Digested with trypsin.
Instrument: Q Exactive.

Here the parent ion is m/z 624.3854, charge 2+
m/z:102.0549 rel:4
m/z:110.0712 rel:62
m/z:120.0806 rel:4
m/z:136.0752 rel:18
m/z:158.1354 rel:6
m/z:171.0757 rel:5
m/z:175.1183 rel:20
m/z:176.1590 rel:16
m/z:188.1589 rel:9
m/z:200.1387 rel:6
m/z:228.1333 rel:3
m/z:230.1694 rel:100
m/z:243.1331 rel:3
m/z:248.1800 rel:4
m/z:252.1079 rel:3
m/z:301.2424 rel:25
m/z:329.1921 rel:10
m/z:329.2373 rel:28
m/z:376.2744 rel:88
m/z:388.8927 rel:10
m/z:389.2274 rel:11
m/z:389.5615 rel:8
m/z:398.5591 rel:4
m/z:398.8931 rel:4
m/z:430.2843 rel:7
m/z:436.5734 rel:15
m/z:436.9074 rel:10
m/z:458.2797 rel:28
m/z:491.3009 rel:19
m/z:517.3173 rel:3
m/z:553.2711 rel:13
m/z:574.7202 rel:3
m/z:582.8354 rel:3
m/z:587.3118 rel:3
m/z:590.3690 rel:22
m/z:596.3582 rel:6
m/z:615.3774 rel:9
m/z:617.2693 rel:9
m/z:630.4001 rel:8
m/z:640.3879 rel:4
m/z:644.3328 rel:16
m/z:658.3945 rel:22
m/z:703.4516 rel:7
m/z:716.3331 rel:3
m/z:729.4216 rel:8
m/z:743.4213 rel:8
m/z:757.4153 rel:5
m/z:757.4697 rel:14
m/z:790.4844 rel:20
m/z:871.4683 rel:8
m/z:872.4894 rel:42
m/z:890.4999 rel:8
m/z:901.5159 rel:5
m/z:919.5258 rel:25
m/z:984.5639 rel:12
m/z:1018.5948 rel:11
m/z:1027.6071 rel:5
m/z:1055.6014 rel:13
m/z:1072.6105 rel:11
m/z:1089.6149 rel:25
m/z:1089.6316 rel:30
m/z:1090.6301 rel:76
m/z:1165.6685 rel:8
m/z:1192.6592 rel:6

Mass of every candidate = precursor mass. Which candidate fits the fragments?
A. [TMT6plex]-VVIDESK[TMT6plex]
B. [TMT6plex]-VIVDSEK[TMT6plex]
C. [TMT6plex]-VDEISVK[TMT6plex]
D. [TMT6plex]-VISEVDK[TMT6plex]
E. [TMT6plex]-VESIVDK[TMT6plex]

Answer: E

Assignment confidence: very high, 99%
Peaks accounted for: {"376.27": "y1+", "491.30": "y2+", "590.37": "y3+", "703.45": "y4+", "790.48": "y5+", "919.53": "y6+", "329.24": "b1+", "458.28": "b2+", "658.39": "b4+", "757.47": "b5+", "872.49": "b6+", "901.52": "y6-H2O+", "640.39": "b4-H2O+", "301.24": "a1+", "430.28": "a2+", "517.32": "a3+", "630.40": "a4+", "615.38": "p-H2O++", "102.05": "imm E", "230.17": "whole tag"}